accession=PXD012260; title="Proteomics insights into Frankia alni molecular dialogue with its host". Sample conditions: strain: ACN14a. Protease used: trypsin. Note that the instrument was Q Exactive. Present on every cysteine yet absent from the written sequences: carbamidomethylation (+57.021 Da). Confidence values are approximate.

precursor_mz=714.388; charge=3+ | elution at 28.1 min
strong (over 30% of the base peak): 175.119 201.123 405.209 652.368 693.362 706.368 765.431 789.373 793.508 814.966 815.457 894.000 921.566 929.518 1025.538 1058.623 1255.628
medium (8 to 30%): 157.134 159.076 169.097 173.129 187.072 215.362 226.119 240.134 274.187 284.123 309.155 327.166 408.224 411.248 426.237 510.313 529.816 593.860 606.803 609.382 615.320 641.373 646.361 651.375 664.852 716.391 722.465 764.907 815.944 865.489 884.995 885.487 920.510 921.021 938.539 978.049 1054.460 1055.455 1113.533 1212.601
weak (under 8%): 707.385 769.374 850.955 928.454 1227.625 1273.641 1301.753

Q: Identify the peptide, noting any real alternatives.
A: DAPAGTVVEDKHQALVVHVR (confidence 99%)

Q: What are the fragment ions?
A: {"y1 +R": 175.119, "y2 +V": 274.187, "y3 +H": 411.248, "y4 +V": 510.313, "y5 +V": 609.382, "y6 +L": 722.465, "y7 +A": 793.508, "y8 +Q": 921.566, "y9 +H": 1058.623, "y9^2": 529.816, "y10^2 +K": 593.860, "y11 +D": 1301.753, "y11^2": 651.375, "y13^2 +VE": 765.431, "y14^2 +V": 814.966, "y15^2 +T": 865.489, "y16^2 +G": 894.000, "y17^2 +A": 929.518, "y18^2 +P": 978.049, "y18^3": 652.368, "b2 +DA": 187.072, "b3 +P": 284.123, "y12-NH3^2": 707.385, "y16-H2O^2": 884.995, "y16-NH3^2": 885.487, "y17-H2O^2": 920.510, "b8-H2O": 693.362, "a2": 159.076, "internal AP": 169.097, "internal TV-CO": 173.129, "internal TV": 201.123, "internal PAG": 226.119, "internal APA": 240.134, "internal PAGT": 327.166, "internal PAGTV": 426.237}